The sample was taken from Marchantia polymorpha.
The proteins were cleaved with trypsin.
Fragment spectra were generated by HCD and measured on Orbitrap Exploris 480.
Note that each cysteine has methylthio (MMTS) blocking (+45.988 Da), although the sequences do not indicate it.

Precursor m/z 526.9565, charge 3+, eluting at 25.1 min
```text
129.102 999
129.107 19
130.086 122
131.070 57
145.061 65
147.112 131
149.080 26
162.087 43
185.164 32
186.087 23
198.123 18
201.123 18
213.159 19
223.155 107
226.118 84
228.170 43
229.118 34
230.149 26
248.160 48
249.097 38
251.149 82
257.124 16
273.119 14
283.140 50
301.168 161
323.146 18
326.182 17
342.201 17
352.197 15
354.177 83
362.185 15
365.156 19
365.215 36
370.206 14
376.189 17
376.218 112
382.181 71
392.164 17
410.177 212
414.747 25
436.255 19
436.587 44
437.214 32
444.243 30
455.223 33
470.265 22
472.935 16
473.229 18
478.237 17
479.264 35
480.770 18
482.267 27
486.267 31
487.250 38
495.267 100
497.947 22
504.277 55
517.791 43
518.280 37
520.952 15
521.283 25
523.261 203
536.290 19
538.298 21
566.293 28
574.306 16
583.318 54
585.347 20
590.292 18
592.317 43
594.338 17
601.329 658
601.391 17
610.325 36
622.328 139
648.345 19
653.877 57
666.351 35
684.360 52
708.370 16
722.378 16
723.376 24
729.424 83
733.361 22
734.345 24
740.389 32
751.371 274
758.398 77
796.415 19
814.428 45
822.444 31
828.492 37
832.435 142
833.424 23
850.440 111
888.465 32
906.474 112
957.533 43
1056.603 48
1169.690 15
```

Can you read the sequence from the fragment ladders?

A neutral mass of 1577.848 Da follows from the precursor at m/z 526.9565 with charge 3+.

y series read C-terminus first; origin at water plus a proton (19.018):
y1 147.112: +128.094 = K
y2 248.160: +101.048 = T
y? 376.218: +128.058 = a gap consistent with Q, or A + G
y? 504.277: +128.059 = Q
y? 601.329: +97.052 = P
y? 729.424: +128.095 = K
y? 828.492: +99.068 = V
y? 957.533: +129.041 = E
y? 1056.603: +99.070 = V
y? 1169.690: +113.087 = L/I
From the final y ion to the full peptide (MH+): 409.16 = unidentified residues

From the N-terminus, the b series, with one proton (1.007) as its origin:
b2 145.061: +144.054 = a gap consistent with G + S
b3 273.119: +128.058 = Q
b4 410.177: +137.058 = H
b5 523.261: +113.084 = L/I
b6 622.328: +99.067 = V
b7 751.371: +129.043 = E
b8 850.440: +99.069 = V

So far the sequence reads {144.054}QHLVEVKPQ{128.058}TK, with masses in place of the unread parts. Any L could be I.

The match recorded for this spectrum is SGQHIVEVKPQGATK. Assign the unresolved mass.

SG accounts for the 144.054 gap (calc. 144.053).
GA accounts for the 128.058 gap (calc. 128.059).
Total: 1577.853 Da calculated, 1577.848 Da from the precursor.

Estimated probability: 99%
Explained peaks: y1-H2O at 129.10; y1-NH3 at 130.09; b2 at 145.06; y1 at 147.11; IV-CO internal at 185.16; GQ internal at 186.09; PQ-CO internal at 198.12; VE-CO internal at 201.12; IV internal at 213.16; HI-CO internal at 223.16; PQ internal at 226.12; VK internal at 228.17; VE internal at 229.12; y2-H2O at 230.15; y2 at 248.16; HI internal at 251.15; QGA internal at 257.12; b3 at 273.12; PQG internal at 283.14; y6 2+ at 301.17; GQH internal at 323.15; IVE internal at 342.20; PQGA internal at 354.18; y7 2+ at 365.22; b7 2+ at 376.19; y4 at 376.22; a4 at 382.18; b4-H2O at 392.16; b4 at 410.18; y8 2+ at 414.75; y12 3+ at 436.26; PQGAT internal at 455.22; y9-H2O 2+ at 470.27; b9-H2O 2+ at 480.77; y5-H2O at 486.27; y5-NH3 at 487.25; a5 at 495.27; y14 3+ at 497.95; y5 at 504.28; p-H2O 3+ at 520.95; p-NH3 3+ at 521.28; b5 at 523.26; b10 2+ at 538.30; y6-H2O at 583.32; y11 2+ at 585.35; a6 at 594.34; y6 at 601.33; b6 at 622.33; y12 2+ at 653.88; b13 2+ at 666.35; b14-NH3 2+ at 708.37; a7 at 723.38; y7 at 729.42; b7-H2O at 733.36; b7-NH3 at 734.35; b7 at 751.37; a8 at 822.44; y8 at 828.49; b8-H2O at 832.44; b8 at 850.44; y9 at 957.53; y10 at 1056.60; y11 at 1169.69